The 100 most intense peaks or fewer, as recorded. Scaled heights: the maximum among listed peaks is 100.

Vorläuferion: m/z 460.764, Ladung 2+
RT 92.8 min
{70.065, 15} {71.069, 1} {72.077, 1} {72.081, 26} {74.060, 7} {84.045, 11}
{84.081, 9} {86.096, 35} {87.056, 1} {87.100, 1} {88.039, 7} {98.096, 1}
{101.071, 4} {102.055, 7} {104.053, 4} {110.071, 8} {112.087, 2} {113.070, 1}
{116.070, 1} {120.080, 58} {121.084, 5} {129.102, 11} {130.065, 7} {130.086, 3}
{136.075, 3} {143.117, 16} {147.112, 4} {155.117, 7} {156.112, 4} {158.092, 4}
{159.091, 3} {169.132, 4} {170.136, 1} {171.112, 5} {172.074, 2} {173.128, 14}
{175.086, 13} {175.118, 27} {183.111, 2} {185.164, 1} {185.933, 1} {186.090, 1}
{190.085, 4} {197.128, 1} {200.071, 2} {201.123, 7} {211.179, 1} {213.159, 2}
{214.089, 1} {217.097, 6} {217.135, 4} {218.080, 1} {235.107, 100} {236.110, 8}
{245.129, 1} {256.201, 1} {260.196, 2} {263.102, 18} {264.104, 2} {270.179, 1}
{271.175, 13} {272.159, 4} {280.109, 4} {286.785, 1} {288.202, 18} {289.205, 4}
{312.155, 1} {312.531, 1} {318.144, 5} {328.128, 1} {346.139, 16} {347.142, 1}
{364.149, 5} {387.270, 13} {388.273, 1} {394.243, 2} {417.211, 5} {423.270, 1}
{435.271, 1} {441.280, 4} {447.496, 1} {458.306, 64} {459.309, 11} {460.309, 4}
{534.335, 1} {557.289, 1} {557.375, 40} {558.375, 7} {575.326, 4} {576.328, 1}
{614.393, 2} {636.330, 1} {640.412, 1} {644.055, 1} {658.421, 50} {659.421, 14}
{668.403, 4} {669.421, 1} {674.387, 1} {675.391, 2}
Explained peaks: 175.118 -> y1+ | 288.202 -> y2+ | 387.270 -> y3+ | 458.306 -> y4+ | 557.375 -> y5+ | 658.421 -> y6+ | 263.102 -> b2+ | 364.149 -> b3+ | 158.092 -> y1-NH3+ | 271.175 -> y2-NH3+ | 441.280 -> y4-NH3+ | 640.412 -> y6-H2O+ | 394.243 -> y7-H2O++ | 346.139 -> b3-H2O+ | 88.039 -> a1+ | 235.107 -> a2+ | 143.117 -> int. VA-CO | 171.112 -> int. VA | 173.128 -> int. TV-CO | 183.111 -> int. TV-H2O | 185.164 -> int. VL-CO | 201.123 -> int. TV | 213.159 -> int. VL | 270.179 -> int. VAV | 272.159 -> int. TVA | 72.081 -> imm(V) | 74.060 -> imm(T) | 86.096 -> imm(L/I) | 112.087 -> imm(R-NH3) | 120.080 -> imm(F) | 87.100 -> imm(L/I) iso1 | 121.084 -> imm(F) iso1 | 236.110 -> a2+ iso1 | 264.104 -> b2+ iso1 | 289.205 -> y2+ iso1 | 347.142 -> b3-H2O+ iso1 | 388.273 -> y3+ iso1 | 459.309 -> y4+ iso1 | 460.309 -> y4+ iso2 | 558.375 -> y5+ iso1 | 659.421 -> y6+ iso1
Putative peptide: DFTVAVLR
Confidence: confident, 99%
Also possible: none in contention
PTMs: none
Molecular formula: C42H69N11O12
Matched intensity: 76%
Observed mass: 919.513 Da
Order not fixed by the main ion series: D1-F2

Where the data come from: The sample analysed here came from Mytilus edulis. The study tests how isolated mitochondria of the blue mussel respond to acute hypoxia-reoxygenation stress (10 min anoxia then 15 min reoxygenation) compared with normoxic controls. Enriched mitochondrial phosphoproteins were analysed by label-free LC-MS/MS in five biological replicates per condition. Recorded for this sample: material: digestive gland mitochondria; extract: phosphoprotein enrichment; treatment: normoxic control. Digestion enzyme: trypsin. Spectrometer: Q Exactive.